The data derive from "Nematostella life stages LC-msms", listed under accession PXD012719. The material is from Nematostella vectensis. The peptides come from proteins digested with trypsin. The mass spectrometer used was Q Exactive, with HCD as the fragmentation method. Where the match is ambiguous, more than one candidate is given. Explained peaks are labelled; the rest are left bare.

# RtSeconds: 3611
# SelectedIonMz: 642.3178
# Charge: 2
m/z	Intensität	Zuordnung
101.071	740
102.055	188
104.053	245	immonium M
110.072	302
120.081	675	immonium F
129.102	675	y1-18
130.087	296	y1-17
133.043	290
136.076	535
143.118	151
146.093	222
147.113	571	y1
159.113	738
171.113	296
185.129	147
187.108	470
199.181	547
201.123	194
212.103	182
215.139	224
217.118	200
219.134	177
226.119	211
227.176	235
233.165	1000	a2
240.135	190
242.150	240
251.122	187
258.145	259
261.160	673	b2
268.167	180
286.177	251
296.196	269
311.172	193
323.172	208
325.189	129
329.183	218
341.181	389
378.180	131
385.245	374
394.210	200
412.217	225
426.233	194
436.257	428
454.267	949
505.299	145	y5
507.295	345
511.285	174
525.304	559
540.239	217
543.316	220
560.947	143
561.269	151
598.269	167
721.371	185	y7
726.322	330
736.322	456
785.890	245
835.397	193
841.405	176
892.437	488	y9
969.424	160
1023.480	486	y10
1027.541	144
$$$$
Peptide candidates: {"IFMGNTDGTTVK": "90%"}
Mods: none
Chemical formula: C55H90N14O19S
Calculated mass: 1282.6227 Da
Mass error: -1.3 ppm
Order taken from the database: I1-F2, G4-N5, T6-D7, G8-V11